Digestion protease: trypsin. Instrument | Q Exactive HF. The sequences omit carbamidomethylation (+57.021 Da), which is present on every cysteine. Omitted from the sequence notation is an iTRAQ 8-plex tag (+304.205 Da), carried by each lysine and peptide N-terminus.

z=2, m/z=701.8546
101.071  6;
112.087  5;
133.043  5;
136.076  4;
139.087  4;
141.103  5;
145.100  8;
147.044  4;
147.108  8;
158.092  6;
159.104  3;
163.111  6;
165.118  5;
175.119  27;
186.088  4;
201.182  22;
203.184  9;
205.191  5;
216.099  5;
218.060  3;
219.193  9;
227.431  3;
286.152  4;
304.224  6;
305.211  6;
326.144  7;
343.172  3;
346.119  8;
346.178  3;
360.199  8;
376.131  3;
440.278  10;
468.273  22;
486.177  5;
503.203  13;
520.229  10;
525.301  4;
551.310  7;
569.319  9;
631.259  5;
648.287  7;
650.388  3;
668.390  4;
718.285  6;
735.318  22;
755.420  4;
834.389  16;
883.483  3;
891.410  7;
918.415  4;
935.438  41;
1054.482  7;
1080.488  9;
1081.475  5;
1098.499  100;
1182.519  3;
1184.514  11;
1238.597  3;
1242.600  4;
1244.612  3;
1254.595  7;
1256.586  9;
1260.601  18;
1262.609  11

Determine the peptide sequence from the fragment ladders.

Since the precursor at m/z 701.8546 has charge 2+, its neutral mass is 1401.695 Da.

From the C-terminus, the y series, with water plus one proton (19.018) as its origin:
y1 175.119: +156.101 = R
y3 360.199: +185.080 = possibly A + N, or G + Q
y4 520.229: +160.030 = C(+57.02)
y5 648.287: +128.058 = Q
y6 735.318: +87.031 = S
y7 834.389: +99.071 = V
y8 935.438: +101.049 = T
Step from the last y ion to MH+: 467.26 = Y with the terminal +304.21

Start at 1.007 (a proton) and follow the b series from the N-terminus:
b1 468.273: +467.266 = Y with the terminal +304.21
b2 569.319: +101.046 = T
b3 668.390: +99.071 = V
b4 755.420: +87.030 = S
b5 883.483: +128.063 = Q

Together the steps give YTVSQC[185.080]R, with each open stretch written as its mass.

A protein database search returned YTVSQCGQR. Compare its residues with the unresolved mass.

GQ weighs 185.080, for the gap of 185.080.
Its calculated mass is 1401.698 Da, and the precursor gives 1401.695.

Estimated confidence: 99%
Identified fragments: y1 (175.119), y3 (360.199), y4 (520.229), y5 (648.287), y6 (735.318), y7 (834.389), y8 (935.438), b1 (468.273), b2 (569.319), b3 (668.390), b4 (755.420), b5 (883.483), y1-NH3 (158.092), y2-NH3 (286.152), y3-NH3 (343.172), y4-NH3 (503.203), y5-NH3 (631.259), y6-NH3 (718.285), y8-NH3 (918.415), b2-H2O (551.310), b3-H2O (650.388), a1 (440.278), GQ internal (186.088), SQ internal (216.099), CG internal (218.060), QCG internal (346.119), SQC internal (376.131), imm(Q) (101.071), imm(R-NH3) (112.087), imm(C(cam)) (133.043), imm(Y) (136.076), intact tag (305.211)